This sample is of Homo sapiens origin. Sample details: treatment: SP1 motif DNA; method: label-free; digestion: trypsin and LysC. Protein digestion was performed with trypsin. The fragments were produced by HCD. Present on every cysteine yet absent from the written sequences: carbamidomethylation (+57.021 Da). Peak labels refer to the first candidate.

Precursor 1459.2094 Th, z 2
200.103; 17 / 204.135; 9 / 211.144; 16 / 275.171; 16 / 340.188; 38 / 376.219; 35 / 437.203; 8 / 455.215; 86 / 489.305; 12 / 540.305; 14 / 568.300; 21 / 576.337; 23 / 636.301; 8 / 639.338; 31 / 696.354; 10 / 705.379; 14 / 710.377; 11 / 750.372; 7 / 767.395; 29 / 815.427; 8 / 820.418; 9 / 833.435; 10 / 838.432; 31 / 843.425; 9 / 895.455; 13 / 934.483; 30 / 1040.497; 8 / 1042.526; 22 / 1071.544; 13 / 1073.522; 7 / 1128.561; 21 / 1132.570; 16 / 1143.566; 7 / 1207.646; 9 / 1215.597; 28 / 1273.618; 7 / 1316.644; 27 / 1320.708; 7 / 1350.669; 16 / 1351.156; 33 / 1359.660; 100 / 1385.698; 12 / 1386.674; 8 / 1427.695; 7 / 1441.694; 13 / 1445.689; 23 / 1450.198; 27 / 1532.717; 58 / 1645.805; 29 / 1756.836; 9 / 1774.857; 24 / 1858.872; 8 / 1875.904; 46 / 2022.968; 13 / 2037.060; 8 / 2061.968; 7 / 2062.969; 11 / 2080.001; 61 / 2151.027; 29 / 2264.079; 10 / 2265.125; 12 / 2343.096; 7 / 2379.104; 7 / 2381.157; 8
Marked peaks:
mz,ion
204.135,y2
275.171,y3
376.219,y4
489.305,y5
576.337,y6
705.379,y7
833.435,y8
934.483,y9
1071.544,y10
1128.561,y11
1215.597,y12
1316.644,y13
1445.689,y14
1532.717,y15
1645.805,y16
1774.857,y17
1875.904,y18
2022.968,y19
2080.001,y20
1040.497,y20²⁺
2151.027,y21
1359.660,y26²⁺
200.103,b2
767.395,b7
838.432,b8
895.455,b9
1042.526,b10
1143.566,b11
1385.698,b13
815.427,y8-H2O
1756.836,y17-H2O
1858.872,y18-NH3
2061.968,y20-H2O
2062.969,y20-NH3
1350.669,y26-H2O²⁺
1351.156,y26-NH3²⁺
636.301,b6-H2O
750.372,b7-NH3
820.418,b8-H2O
1450.198,precursor-H2O²⁺
211.144,int PL
340.188,int PLE
455.215,int PLED
568.300,int PLEDL
639.338,int PLEDLA
Proposed peptide: AQPLEDLAGFTELSETSGHTQESLTAGK
Certainty: 99%
PTMs: none
Formula: C124H197N33O48
Theoretical neutral mass: 2916.3989 Da
Mass error: +1.8 ppm
Bond coverage: 21 of 27
Order taken from the database: A1-Q2, P3-L7, G27-K28